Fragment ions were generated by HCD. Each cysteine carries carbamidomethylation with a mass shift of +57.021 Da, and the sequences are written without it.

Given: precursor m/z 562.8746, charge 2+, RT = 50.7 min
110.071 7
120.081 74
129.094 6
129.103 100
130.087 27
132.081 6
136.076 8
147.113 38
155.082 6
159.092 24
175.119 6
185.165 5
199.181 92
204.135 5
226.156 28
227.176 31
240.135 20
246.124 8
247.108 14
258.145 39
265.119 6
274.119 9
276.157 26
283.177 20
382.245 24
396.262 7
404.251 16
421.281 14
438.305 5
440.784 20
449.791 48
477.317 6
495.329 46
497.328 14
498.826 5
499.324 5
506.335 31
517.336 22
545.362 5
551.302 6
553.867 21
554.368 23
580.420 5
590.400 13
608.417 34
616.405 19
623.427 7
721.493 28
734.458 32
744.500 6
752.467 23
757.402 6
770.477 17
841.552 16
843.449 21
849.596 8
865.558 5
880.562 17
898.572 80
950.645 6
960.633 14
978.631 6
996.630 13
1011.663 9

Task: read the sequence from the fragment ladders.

The neutral mass is 1123.735 Da for the 2+ precursor at m/z 562.8746.

y ladder as read from the C-terminus, with water plus a proton (19.018) as the base:
y1 147.113: +128.095 = K
y2 276.157: +129.044 = E
y3 404.251: +128.094 = K
y4 517.336: +113.085 = L/I
y5 616.405: +99.069 = V
y6 744.500: +128.095 = K
y7 841.552: +97.052 = P
y8 898.572: +57.020 = G
y9 1011.663: +113.091 = L/I
How far from the last y ion to MH+? 113.08 = L/I

The b series goes from the N-terminus, and its starting value is a proton (1.007):
b2 227.176: +226.169 = maybe L/I + L/I
b(n) 608.417: +381.241 = residues left unassigned
b(n) 721.493: +113.076 = L/I
b(n) 849.596: +128.103 = K
b(n) 978.631: +129.035 = E
Subtracting water and the last b ion from MH+: 128.10 = K

The matched peptide reads ILGPKVIKEK and has a calculated mass of 1123.733 Da. The ladders do not distinguish L from I.

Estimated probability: 99%
Assignments: 129.10 (y1-H2O) | 130.09 (y1-NH3) | 147.11 (y1) | 155.08 (GP internal) | 199.18 (a2) | 226.16 (PK internal) | 227.18 (b2) | 258.15 (y2-H2O) | 276.16 (y2) | 283.18 (GPK internal) | 382.25 (GPKV internal) | 396.26 (LGPK internal) | 404.25 (y3) | 421.28 (y7 2+) | 440.78 (y8-H2O 2+) | 449.79 (y8 2+) | 497.33 (y9-H2O 2+) | 499.32 (y4-H2O) | 506.34 (y9 2+) | 517.34 (y4) | 553.87 (p-H2O 2+) | 554.37 (p-NH3 2+) | 580.42 (a6) | 590.40 (b6-H2O) | 608.42 (b6) | 616.41 (y5) | 721.49 (b7) | 744.50 (y6) | 841.55 (y7) | 849.60 (b8) | 880.56 (y8-H2O) | 898.57 (y8) | 950.65 (a9) | 960.63 (b9-H2O) | 978.63 (b9) | 1011.66 (y9)